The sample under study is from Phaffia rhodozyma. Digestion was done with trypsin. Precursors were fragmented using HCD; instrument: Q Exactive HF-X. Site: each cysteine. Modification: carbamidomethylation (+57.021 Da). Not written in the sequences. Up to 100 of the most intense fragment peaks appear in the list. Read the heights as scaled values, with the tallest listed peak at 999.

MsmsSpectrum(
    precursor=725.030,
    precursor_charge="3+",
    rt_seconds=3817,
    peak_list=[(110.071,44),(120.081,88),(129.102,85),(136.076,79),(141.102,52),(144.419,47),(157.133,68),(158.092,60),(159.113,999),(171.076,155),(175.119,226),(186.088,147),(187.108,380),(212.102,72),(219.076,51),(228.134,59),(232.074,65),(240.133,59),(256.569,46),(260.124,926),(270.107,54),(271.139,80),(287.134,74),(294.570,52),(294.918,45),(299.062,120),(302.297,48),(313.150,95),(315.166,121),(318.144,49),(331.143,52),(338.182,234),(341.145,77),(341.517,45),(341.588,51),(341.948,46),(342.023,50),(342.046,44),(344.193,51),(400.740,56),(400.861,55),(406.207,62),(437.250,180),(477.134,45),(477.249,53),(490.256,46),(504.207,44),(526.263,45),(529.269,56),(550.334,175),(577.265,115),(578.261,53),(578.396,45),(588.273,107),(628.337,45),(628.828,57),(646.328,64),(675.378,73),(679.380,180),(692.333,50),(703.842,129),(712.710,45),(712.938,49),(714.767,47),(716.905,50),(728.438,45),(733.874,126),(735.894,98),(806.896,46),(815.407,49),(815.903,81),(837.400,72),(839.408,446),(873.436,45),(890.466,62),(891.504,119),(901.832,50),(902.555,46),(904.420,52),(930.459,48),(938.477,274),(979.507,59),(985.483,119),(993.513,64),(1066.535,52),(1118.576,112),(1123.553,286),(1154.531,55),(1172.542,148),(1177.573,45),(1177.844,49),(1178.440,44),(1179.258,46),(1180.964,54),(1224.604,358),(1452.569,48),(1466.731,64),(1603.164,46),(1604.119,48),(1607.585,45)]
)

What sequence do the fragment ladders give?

The precursor has m/z 725.030 and charge 3+, which gives a neutral mass of 2172.068 Da.

y ions: C-terminus first, starting mass water plus a proton (19.018):
y1 175.119: +156.101 = R
y2 338.182: +163.063 = Y
y3 437.250: +99.068 = V
y4 550.334: +113.084 = L/I
y5 679.380: +129.046 = E
y6 839.408: +160.028 = C(+57.02)
y7 938.477: +99.069 = V
y8 1066.535: +128.058 = Q
y9 1123.553: +57.018 = G
y10 1224.604: +101.051 = T
y? 1466.731: +242.127 = a gap that fits E + L/I, or K + N (order open)
The gap from the last y ion to the whole peptide (MH+) is 706.34, which corresponds to residues left unassigned

The b-ion series, read from the N-terminus, with a start of 1.007 (one proton):
b2 187.108: +186.101 = a gap that fits S + V (order open)
b3 315.166: +128.058 = Q

Between the cleavages of b 315.166 and y 1466.731, by the precursor mass: 392.19 = residues left unassigned

Partial sequence: (186.101 Da)Q(392.19 Da)(242.127 Da)TGQVCELVYR. L is written for L/I.

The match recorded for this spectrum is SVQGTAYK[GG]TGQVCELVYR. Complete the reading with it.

186.101: SV, 186.100 by calculation
392.19: GTAY, 392.170 by calculation
242.127: K[GG], 242.138 by calculation
Its calculated mass is 2172.063 Da, and the precursor gives 2172.068.

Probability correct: 0.99
Fragment annotation: 136.076: immonium Y; 158.092: y1-17; 159.113: a2; 175.119: y1; 186.088: internal QG; 187.108: b2; 228.134: internal VQ; 287.134: internal QGT; 315.166: b3; 338.182: y2; 344.193: internal K[GG]T; 406.207: internal YK[GG]; 437.250: y3; 477.249: internal AYK[GG]; 526.263: b6-18; 529.269: internal K[GG]TGQ; 550.334: y4; 679.380: y5; 733.874: y11^2+; 806.896: y12-17^2+; 815.407: y12^2+; 815.903: y12^2+ isotope; 839.408: y6; 938.477: y7; 985.483: y16-17^2+; 1066.535: y8; 1123.553: y9; 1224.604: y10; 1466.731: y11